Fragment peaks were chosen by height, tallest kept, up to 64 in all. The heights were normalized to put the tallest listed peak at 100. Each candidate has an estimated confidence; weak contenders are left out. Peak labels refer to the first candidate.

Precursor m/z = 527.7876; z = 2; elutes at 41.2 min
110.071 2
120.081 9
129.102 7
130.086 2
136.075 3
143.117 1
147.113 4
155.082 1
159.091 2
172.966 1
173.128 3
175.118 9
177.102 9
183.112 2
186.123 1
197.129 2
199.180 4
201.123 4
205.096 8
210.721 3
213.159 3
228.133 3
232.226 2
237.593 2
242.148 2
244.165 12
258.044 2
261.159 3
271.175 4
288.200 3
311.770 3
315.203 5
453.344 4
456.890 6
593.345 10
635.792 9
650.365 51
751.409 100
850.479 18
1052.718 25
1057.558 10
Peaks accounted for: 175.118 = y1; 288.200 = y2; 593.345 = y5; 650.365 = y6; 751.409 = y7; 850.479 = y8; 205.096 = b2; 271.175 = y2-NH3; 177.102 = a2; 173.128 = VT-CO internal; 183.112 = VT-H2O internal; 201.123 = VT internal; 261.159 = FL internal; 120.081 = imm F
Ranked matches: {"GFVTGGTFLR": "99%"}
PTMs: none
Precursor mass error: -0.1 ppm
Backbone bonds with an ion: 6 of 9
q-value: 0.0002
Protein match: Peptidase S49 domain-containing protein (CHLRE_10g444550v5, A0A2K3DAQ7)
Position in protein: 234-243
Protein's organism: Chlamydomonas reinhardtii
Observed mass: 1053.561 Da
Stretches of unproven order: G1-F2, G6-F8

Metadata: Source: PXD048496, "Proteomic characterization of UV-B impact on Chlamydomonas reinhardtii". In terms of species, the sample is from Chlamydomonas reinhardtii. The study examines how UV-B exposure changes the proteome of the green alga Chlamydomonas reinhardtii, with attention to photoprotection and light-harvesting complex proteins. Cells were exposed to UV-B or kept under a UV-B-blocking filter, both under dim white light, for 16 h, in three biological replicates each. Conditions of this sample: material: cells, membrane-enriched pellet; treatment: UV-B; time: 16 h; medium: High Salt Medium. The peptides result from digestion with trypsin. For these measurements the instrument was Q Exactive HF.